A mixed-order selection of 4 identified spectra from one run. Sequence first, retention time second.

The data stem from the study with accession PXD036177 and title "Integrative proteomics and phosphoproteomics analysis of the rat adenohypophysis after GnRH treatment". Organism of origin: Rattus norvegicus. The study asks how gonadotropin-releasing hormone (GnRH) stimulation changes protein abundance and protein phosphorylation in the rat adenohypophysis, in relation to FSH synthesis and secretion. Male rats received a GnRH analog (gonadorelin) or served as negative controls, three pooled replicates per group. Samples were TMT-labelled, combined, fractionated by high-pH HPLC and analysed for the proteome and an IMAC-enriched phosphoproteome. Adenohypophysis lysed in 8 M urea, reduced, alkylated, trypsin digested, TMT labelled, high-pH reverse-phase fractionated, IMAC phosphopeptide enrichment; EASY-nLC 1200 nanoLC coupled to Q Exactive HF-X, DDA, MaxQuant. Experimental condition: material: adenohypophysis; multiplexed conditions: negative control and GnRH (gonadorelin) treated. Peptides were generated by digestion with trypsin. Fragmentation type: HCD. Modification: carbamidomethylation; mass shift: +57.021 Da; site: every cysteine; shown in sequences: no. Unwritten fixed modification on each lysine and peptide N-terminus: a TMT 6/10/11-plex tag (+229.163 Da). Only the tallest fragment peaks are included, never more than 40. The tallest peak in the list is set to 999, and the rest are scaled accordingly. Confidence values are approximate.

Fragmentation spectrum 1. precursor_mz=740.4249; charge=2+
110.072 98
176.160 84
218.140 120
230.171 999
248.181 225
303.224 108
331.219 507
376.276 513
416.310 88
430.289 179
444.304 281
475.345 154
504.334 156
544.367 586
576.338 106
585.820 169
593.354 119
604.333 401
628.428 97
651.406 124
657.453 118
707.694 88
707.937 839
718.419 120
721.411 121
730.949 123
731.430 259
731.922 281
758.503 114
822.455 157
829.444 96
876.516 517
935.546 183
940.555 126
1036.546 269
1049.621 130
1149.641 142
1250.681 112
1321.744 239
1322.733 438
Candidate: TICPQFQK [99%]
Peaks accounted for:
230.171,tag ion
876.516,y5
376.276,y1
331.219,b1
604.333,b3
444.304,b2
1036.546,y6
504.334,y2
1149.641,y7
651.406,y3
303.224,a1
576.338,a3
829.444,b5
416.310,a2
RT (min): 34.1

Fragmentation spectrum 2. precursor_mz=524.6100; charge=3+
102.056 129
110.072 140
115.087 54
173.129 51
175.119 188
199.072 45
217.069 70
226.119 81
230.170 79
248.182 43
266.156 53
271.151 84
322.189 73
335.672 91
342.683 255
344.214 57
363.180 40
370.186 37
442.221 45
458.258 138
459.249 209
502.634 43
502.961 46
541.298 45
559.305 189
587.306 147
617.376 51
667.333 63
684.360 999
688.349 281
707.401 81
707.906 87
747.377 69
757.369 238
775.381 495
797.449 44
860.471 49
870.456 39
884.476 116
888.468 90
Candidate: NNTESLPQHFR [99%]
Peaks accounted for:
684.360,y5
775.381,b5
688.349,b4
342.683,y5^2
757.369,b5-H2O
459.249,y3
559.305,b3
175.119,y1
587.306,y4
110.072,immonium H
458.258,b2
102.056,immonium E
884.476,y7
888.468,b6
226.119,internal PQ
230.170,tag ion
322.189,y2
667.333,y5-NH3
344.214,b1
860.471,a6
541.298,b3-H2O
442.221,y3-NH3
797.449,y6
363.180,internal PQH
870.456,b6-H2O
RT (min): 19.8

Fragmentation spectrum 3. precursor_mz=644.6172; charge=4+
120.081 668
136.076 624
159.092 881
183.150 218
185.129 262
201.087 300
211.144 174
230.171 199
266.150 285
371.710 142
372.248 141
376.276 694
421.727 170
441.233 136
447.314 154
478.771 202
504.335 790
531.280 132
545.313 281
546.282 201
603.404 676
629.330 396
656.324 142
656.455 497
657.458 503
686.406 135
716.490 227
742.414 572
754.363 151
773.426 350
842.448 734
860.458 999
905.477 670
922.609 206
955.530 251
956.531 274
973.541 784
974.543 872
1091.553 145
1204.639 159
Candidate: AAPCIYWLPLTESQIVQK [99%]
Peaks accounted for:
159.092,immonium W
504.335,y2
376.276,y1
603.404,y3
905.477,b6
136.076,immonium Y
742.414,b5
629.330,b4
716.490,y4
230.171,tag ion
1204.639,b8
1091.553,b7
656.324,internal PLTESQ
372.248,b2
441.233,internal PLTE
686.406,y10^2
RT (min): 52.6

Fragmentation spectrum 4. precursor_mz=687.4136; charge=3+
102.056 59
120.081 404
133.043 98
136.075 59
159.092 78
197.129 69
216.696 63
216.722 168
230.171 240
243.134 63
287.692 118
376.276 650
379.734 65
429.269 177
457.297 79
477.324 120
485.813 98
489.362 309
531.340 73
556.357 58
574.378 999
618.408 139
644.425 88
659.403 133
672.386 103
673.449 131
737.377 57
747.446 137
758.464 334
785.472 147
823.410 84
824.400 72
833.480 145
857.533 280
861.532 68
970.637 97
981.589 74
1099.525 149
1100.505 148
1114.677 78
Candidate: STLLNVLSGLCVPTK [99%]
Peaks accounted for:
574.378,y3
376.276,y1
758.464,b5
857.533,b6
230.171,tag ion
833.480,y5
673.449,y4
477.324,y2
287.692,y3^2
133.043,immonium C(cam)
644.425,b4
1114.677,b9
531.340,b3
197.129,internal VP
556.357,y3-H2O
RT (min): 53.9